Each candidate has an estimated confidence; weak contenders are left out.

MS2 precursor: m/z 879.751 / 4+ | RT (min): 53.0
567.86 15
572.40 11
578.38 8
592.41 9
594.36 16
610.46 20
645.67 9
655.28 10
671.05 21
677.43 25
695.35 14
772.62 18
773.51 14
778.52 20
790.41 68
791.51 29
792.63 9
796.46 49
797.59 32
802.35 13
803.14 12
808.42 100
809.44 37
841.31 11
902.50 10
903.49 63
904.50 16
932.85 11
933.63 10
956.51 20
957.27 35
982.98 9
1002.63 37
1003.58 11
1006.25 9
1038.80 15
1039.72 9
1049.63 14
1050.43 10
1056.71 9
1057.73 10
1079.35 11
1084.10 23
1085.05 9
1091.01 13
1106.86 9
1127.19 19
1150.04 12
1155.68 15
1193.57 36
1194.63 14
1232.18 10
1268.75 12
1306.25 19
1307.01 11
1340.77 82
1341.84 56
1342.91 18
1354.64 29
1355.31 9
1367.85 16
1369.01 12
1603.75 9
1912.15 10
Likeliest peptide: HQQTVTIPPKSSLSVPYVIVPLKTGLQEVEVK via the M+1 peak
How sure: 0.55
Other possibilities: HQQTVTIPPKSSLSVPYVIVPLKTGLQ(+0.98)EVEVK (prob. 0.20)
A deamidated peptide is hard to tell from a heavier isotope of the unmodified one.
Measured neutral mass: 3514.975 Da (M+1 peak)
Peak identities, taking the likeliest candidate: 567.86 [b16(3+)] | 594.36 [b5] | 655.28 [b18(3+)] | 671.05 [y12(2+) or y18(3+)] | 677.43 [b6-H2O] | 695.35 [b6] | 808.42 [b7] | 809.44 [b7 M+1] | 903.49 [y25(3+)] | 932.85 [b17(2+)] | 956.51 [y17(2+)] | 1002.63 [y9] | 1003.58 [y9 M+1] | 1006.25 [y18(2+)] | 1038.80 [b19(2+)] | 1049.63 [y19(2+)] | 1079.35 [b20-H2O(2+)] | 1084.10 [y30(3+)] | 1150.04 [y21(2+)] | 1193.57 [y22(2+) or b22(2+)] | 1306.25 [y24(2+)] | 1340.77 [y12] | 1341.84 [y12 M+1] | 1354.64 [y25(2+)] | 1603.75 [b15] | 1912.15 [y17]

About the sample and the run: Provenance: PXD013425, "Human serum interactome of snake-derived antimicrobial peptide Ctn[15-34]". Sampled organism(s): Homo sapiens. Digestion of the proteins employed trypsin. Instrument: LTQ Orbitrap Velos; fragmentation: CID. Fragment masses are of low resolution, good to about 0.5 m/z.